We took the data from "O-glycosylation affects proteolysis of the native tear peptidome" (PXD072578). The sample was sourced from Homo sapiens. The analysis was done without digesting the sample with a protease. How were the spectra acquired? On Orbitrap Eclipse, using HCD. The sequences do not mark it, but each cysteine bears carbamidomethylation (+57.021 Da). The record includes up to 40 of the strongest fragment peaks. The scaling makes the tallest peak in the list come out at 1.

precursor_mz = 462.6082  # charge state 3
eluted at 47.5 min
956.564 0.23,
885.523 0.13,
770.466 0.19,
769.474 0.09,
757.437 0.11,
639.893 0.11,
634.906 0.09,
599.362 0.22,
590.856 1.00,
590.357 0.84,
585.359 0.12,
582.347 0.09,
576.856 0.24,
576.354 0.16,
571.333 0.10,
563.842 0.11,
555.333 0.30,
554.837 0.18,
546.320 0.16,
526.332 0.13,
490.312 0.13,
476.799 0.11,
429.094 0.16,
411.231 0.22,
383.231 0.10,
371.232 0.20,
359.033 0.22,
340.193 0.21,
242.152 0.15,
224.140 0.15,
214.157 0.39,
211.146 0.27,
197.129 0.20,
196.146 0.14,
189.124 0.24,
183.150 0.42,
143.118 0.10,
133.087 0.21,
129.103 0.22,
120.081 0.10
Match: QLAKFKAPLEAVA, 90%
Cleavages seen: 3 of 12
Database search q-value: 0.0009
Source protein: Secretoglobin family 1D member 1 (SCGB1D1, O95968)
Protein positions: 45-57
Taxon: Homo sapiens
Ions assigned:
mz,ion
590.856,b11-18^2+i
590.357,b11-18^2
214.157,a2
189.124,y2
599.362,b11^2
770.466,b7-17
554.837,b10-18^2
242.152,b2
224.140,b2-18
490.312,b9-18^2
563.842,b10^2
639.893,b12-18^2
571.333,b5-17
120.081,imm(F)
769.474,b7-18